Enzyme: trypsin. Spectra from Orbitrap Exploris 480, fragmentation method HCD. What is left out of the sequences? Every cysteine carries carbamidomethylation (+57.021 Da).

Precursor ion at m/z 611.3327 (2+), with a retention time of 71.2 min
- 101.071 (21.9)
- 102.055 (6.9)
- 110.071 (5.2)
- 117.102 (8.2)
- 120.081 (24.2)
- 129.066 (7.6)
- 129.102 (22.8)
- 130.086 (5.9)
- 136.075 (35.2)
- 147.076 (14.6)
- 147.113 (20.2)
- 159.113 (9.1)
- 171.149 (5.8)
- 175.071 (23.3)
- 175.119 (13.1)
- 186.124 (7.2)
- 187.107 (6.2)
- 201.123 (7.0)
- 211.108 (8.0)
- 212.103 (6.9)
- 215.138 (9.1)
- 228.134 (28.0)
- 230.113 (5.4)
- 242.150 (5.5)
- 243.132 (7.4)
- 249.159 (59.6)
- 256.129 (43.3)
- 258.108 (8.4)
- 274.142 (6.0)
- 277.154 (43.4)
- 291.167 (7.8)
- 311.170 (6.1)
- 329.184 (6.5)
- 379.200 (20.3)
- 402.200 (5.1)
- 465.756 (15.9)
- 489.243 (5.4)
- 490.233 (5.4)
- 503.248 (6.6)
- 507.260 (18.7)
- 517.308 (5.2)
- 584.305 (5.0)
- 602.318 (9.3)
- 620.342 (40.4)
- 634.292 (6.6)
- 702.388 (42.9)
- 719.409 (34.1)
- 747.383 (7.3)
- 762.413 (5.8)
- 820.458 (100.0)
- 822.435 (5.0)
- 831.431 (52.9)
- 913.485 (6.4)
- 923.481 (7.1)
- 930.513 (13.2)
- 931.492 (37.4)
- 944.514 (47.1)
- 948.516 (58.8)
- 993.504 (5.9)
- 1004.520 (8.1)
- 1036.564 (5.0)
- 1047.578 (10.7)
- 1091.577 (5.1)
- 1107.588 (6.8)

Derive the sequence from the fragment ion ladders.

Taking the precursor at m/z 611.3327 with its charge of 2+, we get a neutral mass of 1220.651 Da.

y-ion ladder, read starting at the C-terminus, from H2O plus a proton (19.018):
y1 147.113: +128.095 = K
y3 379.200: +232.087 = a gap (could be M + T, in either order)
y4 507.260: +128.060 = Q
y5 620.342: +113.082 = L/I
y6 719.409: +99.067 = V
y7 820.458: +101.049 = T
y8 948.516: +128.058 = Q
y9 1047.578: +99.062 = V
Step from the last y ion to MH+: 174.08 = possibly S + S

b series (read from the N-terminus; start 1.007, a proton):
b2 175.071: +174.064 = possibly S + S
b3 274.142: +99.071 = V
b4 402.200: +128.058 = Q
b5 503.248: +101.048 = T
b6 602.318: +99.070 = V
b ion 944.514: +342.196 = a gap (could be R + W, in either order)
Step from the last b ion to MH+ less water: 259.13 = a gap (could be K + M, in either order)

Given the precursor mass, the b ion at 944.514 and the y ion at 379.200 break bonds that are 101.05 apart: T
Given the precursor mass, the b ion at 944.514 and the y ion at 147.113 break bonds that are 131.04 apart: M

Sequence with mass gaps: <174.064>VQTVLQTMK. I and L are not distinguished.

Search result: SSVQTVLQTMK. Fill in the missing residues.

SS accounts for the 174.064 gap (calc. 174.064).
Whole peptide: calculated 1220.643 Da, measured 1220.651.

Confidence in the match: probable
What each peak is:
820.458,y7
948.516,y8
944.514,b9
256.129,b3-H2O
702.388,y6-NH3
620.342,y5
931.492,y8-NH3
719.409,y6
228.134,int VQ
175.071,b2
129.102,y1-H2O
101.071,Q immonium
379.200,y3
147.113,y1
507.260,y4
465.756,y8-H2O^2+
147.076,a2
930.513,y8-H2O
1047.578,y9
602.318,b6
159.113,int SV-CO
201.123,int TV
212.103,int QT-H2O
503.248,b5
329.184,int VQT
187.107,int SV
311.170,int VQT-H2O
274.142,b3
130.086,y1-NH3
242.150,int LQ
230.113,int QT
490.233,y4-NH3
489.243,y4-H2O
402.200,b4
584.305,b6-H2O